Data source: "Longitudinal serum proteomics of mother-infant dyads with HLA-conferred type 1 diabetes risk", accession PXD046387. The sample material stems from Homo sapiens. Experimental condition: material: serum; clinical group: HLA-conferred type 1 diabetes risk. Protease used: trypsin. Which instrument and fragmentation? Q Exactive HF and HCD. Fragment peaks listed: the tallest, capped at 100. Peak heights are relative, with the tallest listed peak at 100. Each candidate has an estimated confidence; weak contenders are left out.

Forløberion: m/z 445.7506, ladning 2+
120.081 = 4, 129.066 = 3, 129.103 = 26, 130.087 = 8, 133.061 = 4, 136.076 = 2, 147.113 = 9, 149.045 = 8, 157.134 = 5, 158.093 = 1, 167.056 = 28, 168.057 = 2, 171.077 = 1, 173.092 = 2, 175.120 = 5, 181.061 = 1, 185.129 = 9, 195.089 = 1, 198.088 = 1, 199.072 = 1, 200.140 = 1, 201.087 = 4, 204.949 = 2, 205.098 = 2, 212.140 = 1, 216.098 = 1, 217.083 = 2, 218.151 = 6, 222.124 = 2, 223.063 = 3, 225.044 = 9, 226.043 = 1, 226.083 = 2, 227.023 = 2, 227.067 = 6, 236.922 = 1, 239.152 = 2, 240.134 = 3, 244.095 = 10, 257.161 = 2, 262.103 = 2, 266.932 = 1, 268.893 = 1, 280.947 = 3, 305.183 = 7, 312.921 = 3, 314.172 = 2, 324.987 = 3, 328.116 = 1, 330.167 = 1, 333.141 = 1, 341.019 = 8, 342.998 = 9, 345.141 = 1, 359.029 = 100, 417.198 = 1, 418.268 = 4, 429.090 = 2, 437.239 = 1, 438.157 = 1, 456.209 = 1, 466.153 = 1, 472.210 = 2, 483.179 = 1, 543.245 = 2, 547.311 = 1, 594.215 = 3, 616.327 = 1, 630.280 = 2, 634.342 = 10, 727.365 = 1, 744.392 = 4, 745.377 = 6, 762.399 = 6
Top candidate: KQSELSAK
Confidence: 99%
Intensity explained: 26%; Bonds covered: 7 of 7; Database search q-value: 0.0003; Organism: Homo sapiens; Measured neutral mass: 889.487 Da; Specificity: one end was not made by the enzyme; Order not shown by the fragments: none
Annotated peaks:
129.103 → y1-H2O+
130.087 → y1-NH3+
147.113 → y1+
200.140 → y2-H2O+
218.151 → y2+
239.152 → b2-H2O+
240.134 → b2-NH3+
257.161 → b2+
305.183 → y3+
418.268 → y4+
437.239 → p-NH3++
456.209 → b4-NH3+
547.311 → y5+
616.327 → y6-H2O+
634.342 → y6+
727.365 → b7-NH3+
744.392 → b7+
745.377 → y7-NH3+
762.399 → y7+